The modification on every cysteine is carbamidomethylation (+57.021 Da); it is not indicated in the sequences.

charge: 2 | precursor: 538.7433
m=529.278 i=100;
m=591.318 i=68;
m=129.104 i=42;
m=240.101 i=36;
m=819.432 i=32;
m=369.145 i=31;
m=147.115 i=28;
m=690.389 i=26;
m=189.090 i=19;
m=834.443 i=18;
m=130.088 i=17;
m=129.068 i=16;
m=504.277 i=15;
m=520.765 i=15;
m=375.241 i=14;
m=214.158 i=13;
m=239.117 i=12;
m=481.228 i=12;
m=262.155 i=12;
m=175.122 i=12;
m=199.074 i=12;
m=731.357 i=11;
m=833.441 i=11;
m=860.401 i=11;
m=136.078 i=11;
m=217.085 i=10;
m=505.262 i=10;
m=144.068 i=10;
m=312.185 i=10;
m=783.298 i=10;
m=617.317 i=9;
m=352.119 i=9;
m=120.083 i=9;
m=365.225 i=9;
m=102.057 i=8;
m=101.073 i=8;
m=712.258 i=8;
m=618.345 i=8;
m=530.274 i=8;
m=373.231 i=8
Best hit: DTENHDAFK
Certainty: 99%
Chemical formula: C45H65N13O18; Calculated monoisotopic mass: 1075.4571 Da; Error: +13.9 ppm; Matched intensity: 30%; From protein: tRNA uridine(34) hydroxylase (trhO, A0A2R8A1M9); Protein positions: 78-86; Termini: one end was not made by the enzyme
Peaks accounted for:
m=529.278 i=100 ?;
m=591.318 i=68 ?;
m=129.104 i=42 y1-H2O;
m=240.101 i=36 ?;
m=819.432 i=32 ?;
m=369.145 i=31 ?;
m=147.115 i=28 y1;
m=690.389 i=26 ?;
m=189.090 i=19 a2;
m=834.443 i=18 ?;
m=130.088 i=17 y1-NH3;
m=129.068 i=16 ?;
m=504.277 i=15 ?;
m=520.765 i=15 ?;
m=375.241 i=14 ?;
m=214.158 i=13 ?;
m=239.117 i=12 ?;
m=481.228 i=12 y8^2;
m=262.155 i=12 ?;
m=175.122 i=12 ?;
m=199.074 i=12 b2-H2O;
m=731.357 i=11 y6;
m=833.441 i=11 ?;
m=860.401 i=11 y7;
m=136.078 i=11 ?;
m=217.085 i=10 b2;
m=505.262 i=10 ?;
m=144.068 i=10 ?;
m=312.185 i=10 ?;
m=783.298 i=10 b7;
m=617.317 i=9 y5;
m=352.119 i=9 ?;
m=120.083 i=9 imm(F);
m=365.225 i=9 y3;
m=102.057 i=8 imm(E);
m=101.073 i=8 ?;
m=712.258 i=8 b6;
m=618.345 i=8 ?;
m=530.274 i=8 ?;
m=373.231 i=8 ?

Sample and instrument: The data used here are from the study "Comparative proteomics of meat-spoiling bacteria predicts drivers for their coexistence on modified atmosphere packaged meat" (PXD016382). Sample conditions: material: bacterial cells; medium: meat simulation medium; time: exponential growth phase. Proteolysis was carried out with trypsin. Tandem mass spectra were obtained on Q Exactive HF-X by means of HCD fragmentation.